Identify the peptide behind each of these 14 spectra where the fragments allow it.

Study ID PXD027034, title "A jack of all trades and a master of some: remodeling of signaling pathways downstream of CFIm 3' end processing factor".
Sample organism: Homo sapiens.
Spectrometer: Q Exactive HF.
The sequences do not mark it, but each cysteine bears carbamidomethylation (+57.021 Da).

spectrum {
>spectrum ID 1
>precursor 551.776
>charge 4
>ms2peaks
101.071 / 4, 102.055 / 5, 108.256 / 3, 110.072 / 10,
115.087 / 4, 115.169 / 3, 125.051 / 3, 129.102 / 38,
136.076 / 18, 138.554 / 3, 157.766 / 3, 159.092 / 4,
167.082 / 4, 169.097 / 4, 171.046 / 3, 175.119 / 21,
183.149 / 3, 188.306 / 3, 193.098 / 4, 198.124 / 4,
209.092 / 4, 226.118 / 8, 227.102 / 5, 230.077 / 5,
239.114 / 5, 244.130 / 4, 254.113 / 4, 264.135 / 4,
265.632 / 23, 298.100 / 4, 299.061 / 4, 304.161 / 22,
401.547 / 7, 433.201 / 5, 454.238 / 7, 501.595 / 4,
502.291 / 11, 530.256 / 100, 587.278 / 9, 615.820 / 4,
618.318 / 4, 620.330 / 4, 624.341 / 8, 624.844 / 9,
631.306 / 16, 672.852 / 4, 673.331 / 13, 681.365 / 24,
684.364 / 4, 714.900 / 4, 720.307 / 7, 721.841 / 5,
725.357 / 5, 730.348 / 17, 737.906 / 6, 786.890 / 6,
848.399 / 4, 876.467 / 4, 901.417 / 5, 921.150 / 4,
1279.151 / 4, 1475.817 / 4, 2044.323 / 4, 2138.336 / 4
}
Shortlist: unidentified

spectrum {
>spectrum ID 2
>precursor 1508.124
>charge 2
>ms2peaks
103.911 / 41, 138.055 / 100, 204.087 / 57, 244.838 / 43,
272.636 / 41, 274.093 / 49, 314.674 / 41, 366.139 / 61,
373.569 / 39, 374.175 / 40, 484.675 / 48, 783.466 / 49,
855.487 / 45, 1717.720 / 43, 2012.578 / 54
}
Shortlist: no confident match

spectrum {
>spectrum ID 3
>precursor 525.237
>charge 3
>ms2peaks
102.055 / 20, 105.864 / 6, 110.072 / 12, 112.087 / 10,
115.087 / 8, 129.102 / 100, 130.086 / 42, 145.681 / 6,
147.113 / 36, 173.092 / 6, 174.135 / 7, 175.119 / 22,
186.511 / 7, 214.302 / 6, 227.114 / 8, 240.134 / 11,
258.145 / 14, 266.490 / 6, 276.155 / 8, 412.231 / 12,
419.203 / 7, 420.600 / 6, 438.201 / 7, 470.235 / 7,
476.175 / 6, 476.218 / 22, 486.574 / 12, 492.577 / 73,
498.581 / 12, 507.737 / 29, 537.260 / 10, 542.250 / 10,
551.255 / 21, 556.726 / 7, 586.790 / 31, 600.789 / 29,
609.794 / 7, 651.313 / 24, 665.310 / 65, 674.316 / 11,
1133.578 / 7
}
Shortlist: unassigned

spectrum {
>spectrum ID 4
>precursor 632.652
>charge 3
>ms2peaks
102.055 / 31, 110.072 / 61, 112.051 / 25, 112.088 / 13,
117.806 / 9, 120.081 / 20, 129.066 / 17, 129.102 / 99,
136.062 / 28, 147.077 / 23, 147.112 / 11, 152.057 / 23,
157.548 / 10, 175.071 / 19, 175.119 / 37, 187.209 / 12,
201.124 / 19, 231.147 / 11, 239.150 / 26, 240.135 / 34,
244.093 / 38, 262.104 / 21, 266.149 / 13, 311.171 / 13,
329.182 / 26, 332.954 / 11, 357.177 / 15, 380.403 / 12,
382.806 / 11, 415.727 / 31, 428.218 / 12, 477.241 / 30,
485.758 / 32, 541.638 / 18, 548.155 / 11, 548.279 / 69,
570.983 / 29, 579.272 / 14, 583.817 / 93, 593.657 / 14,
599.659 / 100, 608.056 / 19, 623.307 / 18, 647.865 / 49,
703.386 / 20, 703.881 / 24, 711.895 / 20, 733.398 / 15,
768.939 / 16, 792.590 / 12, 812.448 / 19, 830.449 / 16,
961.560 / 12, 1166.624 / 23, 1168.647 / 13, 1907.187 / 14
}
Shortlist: no reliable match

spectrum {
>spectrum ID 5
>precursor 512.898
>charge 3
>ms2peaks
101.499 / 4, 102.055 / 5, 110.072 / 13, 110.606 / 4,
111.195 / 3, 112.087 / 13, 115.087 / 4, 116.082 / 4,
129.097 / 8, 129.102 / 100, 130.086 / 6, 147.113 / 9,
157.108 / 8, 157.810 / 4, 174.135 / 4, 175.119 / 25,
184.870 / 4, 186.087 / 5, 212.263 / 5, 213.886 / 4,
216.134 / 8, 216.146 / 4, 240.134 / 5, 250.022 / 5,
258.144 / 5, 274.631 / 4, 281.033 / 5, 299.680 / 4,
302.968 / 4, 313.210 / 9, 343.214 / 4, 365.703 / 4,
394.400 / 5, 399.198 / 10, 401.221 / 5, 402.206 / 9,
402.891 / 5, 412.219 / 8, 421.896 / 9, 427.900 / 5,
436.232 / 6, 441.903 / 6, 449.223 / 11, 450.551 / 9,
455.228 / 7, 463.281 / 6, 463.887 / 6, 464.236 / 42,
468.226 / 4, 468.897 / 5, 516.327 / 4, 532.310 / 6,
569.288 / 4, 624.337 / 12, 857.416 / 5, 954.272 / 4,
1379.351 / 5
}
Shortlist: not identified

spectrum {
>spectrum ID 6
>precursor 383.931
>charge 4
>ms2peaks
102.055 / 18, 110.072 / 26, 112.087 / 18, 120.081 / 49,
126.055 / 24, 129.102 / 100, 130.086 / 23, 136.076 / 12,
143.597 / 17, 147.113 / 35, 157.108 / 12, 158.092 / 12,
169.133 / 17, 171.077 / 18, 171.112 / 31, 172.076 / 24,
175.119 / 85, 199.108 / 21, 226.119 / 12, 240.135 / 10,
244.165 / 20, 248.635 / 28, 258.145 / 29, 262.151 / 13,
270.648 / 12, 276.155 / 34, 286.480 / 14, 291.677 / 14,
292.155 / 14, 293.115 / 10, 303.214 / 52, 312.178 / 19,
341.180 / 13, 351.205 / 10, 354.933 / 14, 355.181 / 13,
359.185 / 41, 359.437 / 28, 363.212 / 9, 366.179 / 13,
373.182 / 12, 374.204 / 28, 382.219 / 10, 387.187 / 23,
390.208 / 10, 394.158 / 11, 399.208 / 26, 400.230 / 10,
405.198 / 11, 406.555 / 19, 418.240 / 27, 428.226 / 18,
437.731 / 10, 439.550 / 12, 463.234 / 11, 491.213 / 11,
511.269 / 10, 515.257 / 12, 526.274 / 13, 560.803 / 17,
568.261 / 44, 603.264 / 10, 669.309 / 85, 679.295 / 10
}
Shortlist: unassigned

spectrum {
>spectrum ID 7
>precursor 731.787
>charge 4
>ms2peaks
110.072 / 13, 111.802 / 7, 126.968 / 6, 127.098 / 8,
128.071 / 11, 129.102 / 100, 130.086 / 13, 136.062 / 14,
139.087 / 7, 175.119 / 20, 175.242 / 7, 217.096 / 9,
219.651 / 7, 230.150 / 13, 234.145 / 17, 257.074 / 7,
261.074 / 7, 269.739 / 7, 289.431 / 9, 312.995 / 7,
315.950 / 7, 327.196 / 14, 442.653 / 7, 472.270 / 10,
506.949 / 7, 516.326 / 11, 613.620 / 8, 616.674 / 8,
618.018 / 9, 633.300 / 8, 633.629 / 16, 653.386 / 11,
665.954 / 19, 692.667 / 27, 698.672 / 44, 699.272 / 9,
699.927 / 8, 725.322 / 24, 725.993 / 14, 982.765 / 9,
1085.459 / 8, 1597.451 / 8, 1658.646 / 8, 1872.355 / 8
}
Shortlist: unidentified

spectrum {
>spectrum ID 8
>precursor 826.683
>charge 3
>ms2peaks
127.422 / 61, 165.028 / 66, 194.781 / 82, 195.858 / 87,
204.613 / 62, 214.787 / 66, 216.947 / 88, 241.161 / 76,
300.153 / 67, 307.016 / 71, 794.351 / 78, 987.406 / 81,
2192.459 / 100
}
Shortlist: no peptide assigned

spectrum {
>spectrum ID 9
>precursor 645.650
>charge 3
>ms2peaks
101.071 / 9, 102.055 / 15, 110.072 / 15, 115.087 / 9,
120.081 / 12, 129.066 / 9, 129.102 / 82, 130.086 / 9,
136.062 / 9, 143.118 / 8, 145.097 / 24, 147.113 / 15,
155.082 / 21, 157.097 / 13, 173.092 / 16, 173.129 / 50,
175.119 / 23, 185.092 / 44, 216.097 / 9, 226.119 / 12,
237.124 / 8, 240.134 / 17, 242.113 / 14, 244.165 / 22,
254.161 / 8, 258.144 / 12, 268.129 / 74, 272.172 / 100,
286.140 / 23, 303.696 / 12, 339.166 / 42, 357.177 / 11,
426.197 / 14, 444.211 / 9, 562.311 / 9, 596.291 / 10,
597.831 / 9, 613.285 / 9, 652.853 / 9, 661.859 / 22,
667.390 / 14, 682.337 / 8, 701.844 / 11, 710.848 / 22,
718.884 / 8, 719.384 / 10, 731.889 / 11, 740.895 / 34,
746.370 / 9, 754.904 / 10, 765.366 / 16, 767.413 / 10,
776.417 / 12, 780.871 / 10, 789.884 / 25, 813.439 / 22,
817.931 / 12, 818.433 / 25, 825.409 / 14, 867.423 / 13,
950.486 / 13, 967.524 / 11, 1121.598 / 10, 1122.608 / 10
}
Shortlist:
1. [+42.0106]-AATASAGAGGIDGKPRTS[+79.9663]PK	likely
2. [+42.0106]-AATASAGAGGIDGKPRT[+79.9663]SPK	long shot
The doubt is over which residue is modified.
Source protein: Mitochondrial 2-oxoglutarate/malate carrier protein (SLC25A11, Q02978); Residues: 2-21; Taxon: Homo sapiens
Fragment annotation (best match): y1-H2O (129.102) | b3-H2O (268.129) | b2 (185.092) | b4-H2O (339.166) | y16-H3PO4^2 (740.895) | y16^2 (789.884) | int(AT-CO) (145.097) | b3 (286.140) | y2 (244.165) | y14-H3PO4^2 (661.859) | y14^2 (710.848) | int(AT-H2O) (155.082) | int(AT) (173.092) | y6 (765.366) | y1 (147.113) | b5-H2O (426.197) | y6-H3PO4 (667.390) | y17^2 (825.409) | a2 (157.097) | y8 (950.486) | y17-H3PO4^2 (776.417) | a3 (258.144) | y9-H3PO4 (967.524) | b4 (357.177) | y14-H2O^2 (701.844) | y1-NH3 (130.086) | y15^2 (746.370) | int(AG-CO) (101.071) | int(AG) (129.066) | y12-H3PO4^2 (597.831) | int(SAG) (216.097) | b5 (444.211) | y13^2 (682.337) | int(PR) (254.161)

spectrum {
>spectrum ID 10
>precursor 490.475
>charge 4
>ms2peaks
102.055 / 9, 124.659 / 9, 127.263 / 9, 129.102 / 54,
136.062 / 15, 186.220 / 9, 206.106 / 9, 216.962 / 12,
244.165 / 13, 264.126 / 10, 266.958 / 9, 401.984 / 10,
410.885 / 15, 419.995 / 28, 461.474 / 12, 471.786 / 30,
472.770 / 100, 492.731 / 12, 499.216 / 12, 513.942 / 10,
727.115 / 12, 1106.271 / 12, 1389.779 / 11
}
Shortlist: unassigned

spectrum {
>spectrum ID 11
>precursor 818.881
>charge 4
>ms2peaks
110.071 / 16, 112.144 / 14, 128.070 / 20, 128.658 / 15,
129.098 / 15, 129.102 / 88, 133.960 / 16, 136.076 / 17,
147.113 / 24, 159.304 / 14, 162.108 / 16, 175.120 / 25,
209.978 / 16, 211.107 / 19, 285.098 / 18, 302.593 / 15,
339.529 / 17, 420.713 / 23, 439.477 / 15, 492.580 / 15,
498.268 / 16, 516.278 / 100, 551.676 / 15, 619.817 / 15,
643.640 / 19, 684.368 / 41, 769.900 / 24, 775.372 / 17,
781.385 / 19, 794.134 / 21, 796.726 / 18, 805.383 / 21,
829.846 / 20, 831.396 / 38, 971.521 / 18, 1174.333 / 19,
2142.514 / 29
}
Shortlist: no peptide assigned

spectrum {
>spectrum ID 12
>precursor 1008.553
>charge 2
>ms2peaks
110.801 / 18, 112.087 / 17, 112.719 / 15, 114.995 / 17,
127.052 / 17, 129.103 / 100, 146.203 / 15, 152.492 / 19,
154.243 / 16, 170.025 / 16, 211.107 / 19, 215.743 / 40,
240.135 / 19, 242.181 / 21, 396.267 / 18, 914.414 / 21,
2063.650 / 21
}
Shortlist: unidentified

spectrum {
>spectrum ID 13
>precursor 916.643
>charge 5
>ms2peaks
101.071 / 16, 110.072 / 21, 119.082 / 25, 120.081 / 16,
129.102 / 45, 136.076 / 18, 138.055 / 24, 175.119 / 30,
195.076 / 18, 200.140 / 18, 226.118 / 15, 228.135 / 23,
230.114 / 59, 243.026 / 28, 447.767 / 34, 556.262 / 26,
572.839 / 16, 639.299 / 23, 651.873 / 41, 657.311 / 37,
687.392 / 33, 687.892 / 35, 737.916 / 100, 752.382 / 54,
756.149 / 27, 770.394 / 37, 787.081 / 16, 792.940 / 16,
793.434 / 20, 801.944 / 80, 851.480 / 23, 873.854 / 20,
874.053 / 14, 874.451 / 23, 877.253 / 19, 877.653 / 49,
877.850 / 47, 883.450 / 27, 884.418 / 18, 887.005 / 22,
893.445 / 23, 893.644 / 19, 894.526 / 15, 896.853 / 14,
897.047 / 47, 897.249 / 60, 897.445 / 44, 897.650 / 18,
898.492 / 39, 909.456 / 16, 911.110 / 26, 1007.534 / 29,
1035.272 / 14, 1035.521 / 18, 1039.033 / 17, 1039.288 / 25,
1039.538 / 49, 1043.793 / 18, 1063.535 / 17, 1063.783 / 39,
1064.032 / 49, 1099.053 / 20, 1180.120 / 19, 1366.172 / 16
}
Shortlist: unidentified

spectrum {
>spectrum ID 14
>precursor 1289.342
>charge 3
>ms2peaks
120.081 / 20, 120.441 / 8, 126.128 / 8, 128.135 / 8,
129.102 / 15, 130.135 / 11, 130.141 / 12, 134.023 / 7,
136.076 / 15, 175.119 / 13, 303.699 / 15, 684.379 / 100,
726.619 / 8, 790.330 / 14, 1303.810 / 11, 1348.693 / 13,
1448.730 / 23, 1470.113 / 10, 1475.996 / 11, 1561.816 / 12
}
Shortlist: unidentified